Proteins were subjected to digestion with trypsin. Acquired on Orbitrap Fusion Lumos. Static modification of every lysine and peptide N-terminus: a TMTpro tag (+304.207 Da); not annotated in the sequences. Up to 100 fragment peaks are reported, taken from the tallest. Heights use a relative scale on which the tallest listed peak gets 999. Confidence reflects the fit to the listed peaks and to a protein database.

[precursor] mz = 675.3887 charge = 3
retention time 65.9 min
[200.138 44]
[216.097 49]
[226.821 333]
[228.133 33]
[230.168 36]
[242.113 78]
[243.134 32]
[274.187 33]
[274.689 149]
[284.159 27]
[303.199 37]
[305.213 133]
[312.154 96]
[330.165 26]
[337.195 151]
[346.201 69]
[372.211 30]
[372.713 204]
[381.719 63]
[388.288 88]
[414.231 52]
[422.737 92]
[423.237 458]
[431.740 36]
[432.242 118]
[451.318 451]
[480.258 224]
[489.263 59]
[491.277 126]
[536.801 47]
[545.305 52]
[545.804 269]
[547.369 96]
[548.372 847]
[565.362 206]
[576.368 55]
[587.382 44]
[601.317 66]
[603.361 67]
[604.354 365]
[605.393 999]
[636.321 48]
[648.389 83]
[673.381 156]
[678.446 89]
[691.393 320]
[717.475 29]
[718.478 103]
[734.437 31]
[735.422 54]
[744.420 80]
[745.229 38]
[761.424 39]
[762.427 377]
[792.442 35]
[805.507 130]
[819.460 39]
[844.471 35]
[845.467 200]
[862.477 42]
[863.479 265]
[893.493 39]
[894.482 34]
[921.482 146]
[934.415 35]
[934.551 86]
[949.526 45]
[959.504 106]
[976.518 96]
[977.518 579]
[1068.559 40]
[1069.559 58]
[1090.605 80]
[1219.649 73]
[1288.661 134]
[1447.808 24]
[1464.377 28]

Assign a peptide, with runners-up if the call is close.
{"GEISATNIESIGPK": "99%"}

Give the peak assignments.
  200.138 int NI-CO
  216.097 int TN
  228.133 int NI
  243.134 int EI
  274.689 y2++
  303.199 y3++
  305.213 whole tag
  312.154 int EIS-H2O
  330.165 int EIS
  451.318 y1
  491.277 b2
  548.372 y2
  576.368 a3
  587.382 y3-H2O
  605.393 y3
  673.381 b4-H2O
  691.393 b4
  718.478 y4
  734.437 a5
  744.420 b5-H2O
  762.427 b5
  805.507 y5
  845.467 b6-H2O
  863.479 b6
  934.551 y6
  949.526 a7
  959.504 b7-H2O
  977.518 b7
  1090.605 b8
  1219.649 b9
  1288.661 b10-H2O
Probable co-eluting peptide: ETLSGEFM(+15.99)QINK, 3+, precursor 674.37. Ions: y2 565.362, b3 648.389, y3 678.446, b4 735.422, b5 792.442, b6 921.482